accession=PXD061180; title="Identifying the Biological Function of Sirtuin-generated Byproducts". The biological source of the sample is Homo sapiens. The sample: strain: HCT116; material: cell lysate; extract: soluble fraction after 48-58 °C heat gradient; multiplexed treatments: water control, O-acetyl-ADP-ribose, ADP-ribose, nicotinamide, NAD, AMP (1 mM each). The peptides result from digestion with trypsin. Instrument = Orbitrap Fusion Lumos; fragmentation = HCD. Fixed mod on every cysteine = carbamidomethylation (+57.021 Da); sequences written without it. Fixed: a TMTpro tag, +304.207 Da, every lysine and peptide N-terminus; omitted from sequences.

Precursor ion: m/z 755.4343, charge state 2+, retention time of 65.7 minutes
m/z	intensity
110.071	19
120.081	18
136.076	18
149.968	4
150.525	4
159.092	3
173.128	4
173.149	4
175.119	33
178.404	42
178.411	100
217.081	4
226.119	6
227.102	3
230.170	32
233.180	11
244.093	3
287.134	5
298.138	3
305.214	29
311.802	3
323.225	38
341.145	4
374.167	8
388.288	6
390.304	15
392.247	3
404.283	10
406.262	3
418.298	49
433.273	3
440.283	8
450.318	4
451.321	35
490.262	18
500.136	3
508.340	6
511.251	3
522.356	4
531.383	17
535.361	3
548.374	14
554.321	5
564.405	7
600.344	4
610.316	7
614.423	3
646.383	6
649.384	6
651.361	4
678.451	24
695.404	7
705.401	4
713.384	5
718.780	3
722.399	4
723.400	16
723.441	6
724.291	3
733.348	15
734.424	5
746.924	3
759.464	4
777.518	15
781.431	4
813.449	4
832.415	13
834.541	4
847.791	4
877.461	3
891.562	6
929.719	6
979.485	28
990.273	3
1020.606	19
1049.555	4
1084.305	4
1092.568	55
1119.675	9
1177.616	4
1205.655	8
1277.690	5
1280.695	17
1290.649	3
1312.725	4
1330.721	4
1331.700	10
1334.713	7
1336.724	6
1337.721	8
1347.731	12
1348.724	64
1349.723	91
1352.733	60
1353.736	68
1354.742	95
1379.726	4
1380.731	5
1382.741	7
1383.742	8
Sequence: LLFVGGEVSER - 0.99
Modified residues: only the fixed ones | Monoisotopic mass: 1508.8523 Da | Precursor mass error: +1.1 ppm | Intensity explained: 27% | Taxon: Homo sapiens | Measured neutral mass: 1508.854 Da | Order not fixed by the main ion series: S9-E10
Matched peaks:
ion	m/z
imm F	120.08
y1	175.12
internal-GGE	244.09
y2-NH3	287.13
whole tag	305.21
y3-NH3	374.17
a1	390.30
b1	418.30
y4	490.26
b2	531.38
b3	678.45
y7	733.35
prec-NH3 2+	746.92
b4	777.52
y8	832.42
b5	834.54
b6	891.56
y9	979.49
b7	1020.61
y10	1092.57
b8	1119.68